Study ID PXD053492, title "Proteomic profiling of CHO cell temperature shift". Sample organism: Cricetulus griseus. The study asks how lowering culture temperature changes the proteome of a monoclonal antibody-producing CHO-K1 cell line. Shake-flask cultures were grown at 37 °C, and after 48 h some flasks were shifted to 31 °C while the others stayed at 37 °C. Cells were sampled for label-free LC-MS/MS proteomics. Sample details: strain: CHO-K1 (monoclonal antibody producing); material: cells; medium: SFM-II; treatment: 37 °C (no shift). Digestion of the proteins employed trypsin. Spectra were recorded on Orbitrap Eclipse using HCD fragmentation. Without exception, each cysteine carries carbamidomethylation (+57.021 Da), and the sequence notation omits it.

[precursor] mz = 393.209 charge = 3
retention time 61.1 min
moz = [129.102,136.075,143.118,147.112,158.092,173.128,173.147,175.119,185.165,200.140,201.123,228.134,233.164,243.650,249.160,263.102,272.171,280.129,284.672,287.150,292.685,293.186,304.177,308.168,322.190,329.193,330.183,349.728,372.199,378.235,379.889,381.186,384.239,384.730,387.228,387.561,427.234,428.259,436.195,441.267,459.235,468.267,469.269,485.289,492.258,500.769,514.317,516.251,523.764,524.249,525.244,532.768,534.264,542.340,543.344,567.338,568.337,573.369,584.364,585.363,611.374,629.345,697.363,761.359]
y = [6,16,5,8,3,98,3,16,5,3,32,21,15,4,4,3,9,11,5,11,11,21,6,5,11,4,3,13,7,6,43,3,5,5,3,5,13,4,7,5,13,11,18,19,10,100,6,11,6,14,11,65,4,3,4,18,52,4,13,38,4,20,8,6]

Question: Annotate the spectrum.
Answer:
mz,ion
158.092,y1-NH3
175.119,y1
233.164,a2
372.199,y3-CH4SO
381.186,y6 2+
427.234,y7-CH4SO 2+
436.195,y3
459.235,y7 2+
500.769,y8-CH4SO 2+
514.317,b4
523.764,y8-H2O 2+
524.249,y8-NH3 2+
532.768,y8 2+
629.345,b5
697.363,y6-CH4SO
761.359,y6

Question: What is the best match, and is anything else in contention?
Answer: LFRPDLNM(ox)R
Match probability: 99%
Not ruled out: none close

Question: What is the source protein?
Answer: Branched-chain-amino-acid aminotransferase (Bcat1, A0A8C2M2P4), residues 170 to 178 (shared; other genes: 1).